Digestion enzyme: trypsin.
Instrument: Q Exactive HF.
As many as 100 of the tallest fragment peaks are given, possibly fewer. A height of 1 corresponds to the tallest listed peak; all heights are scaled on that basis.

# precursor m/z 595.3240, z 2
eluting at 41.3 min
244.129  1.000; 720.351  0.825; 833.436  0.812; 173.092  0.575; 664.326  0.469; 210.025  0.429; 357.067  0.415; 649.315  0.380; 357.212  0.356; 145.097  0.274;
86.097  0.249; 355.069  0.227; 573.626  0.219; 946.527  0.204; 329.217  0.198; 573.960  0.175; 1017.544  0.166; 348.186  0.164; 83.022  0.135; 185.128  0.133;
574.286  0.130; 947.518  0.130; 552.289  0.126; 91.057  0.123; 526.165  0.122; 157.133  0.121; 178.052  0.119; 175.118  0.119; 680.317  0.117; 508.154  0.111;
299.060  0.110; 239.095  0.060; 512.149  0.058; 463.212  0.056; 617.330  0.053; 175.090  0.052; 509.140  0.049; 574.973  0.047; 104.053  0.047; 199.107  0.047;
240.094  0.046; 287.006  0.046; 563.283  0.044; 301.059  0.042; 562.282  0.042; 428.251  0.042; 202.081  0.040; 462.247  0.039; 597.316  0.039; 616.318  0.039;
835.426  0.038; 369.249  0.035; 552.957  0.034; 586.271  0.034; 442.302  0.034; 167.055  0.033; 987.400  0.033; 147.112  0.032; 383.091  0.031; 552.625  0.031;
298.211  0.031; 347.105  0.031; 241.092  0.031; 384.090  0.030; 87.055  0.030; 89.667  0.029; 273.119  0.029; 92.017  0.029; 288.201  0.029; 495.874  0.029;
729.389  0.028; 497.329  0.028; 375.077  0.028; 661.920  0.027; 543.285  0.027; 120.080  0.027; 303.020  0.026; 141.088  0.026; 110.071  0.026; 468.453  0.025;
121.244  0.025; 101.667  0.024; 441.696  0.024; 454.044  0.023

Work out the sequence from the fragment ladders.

The precursor ion (m/z 595.3240, charge 2+) has a neutral mass of 1188.633 Da.

y series read C-terminus first; origin at water plus a proton (19.018):
y1 147.112: +128.094 = K
y ion 348.186: +201.074 = possibly N + S
y ion 463.212: +115.026 = D
y ion 562.282: +99.070 = V
y ion 649.315: +87.033 = S
y ion 720.351: +71.036 = A
y ion 833.436: +113.085 = L/I
y ion 946.527: +113.091 = L/I
Step from the final y ion to the whole peptide (MH+): 243.11 = possibly D + K, or G + W, or R + S

From a start of one proton (1.007), the b ions read from the N-terminal end:
b2 173.092: +172.085 = possibly A + T
b3 244.129: +71.037 = A
b4 357.212: +113.083 = L/I

What the steps support is <172.085>ALLASVD<201.074>K; they leave the rest open. Leu and Ile weigh the same, so both are written L.

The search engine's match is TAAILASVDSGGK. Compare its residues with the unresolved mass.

172.085: TA, 172.085 by calculation
201.074: SGG, 201.075 by calculation
The whole peptide comes to 1188.635 Da, against 1188.633 measured.

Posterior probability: 0.99
Assigned peaks:
- immonium L/I, 86.10
- a2, 145.10
- y1, 147.11
- int AI-28, 157.13
- b2, 173.09
- int AI, 185.13
- int SGG, 202.08
- b3, 244.13
- int AIL, 298.21
- a4, 329.22
- y4, 348.19
- b4, 357.21
- int AAIL, 369.25
- y5, 463.21
- y6, 562.28
- y7, 649.32
- y8, 720.35
- y9, 833.44
- y10, 946.53
- y11, 1017.54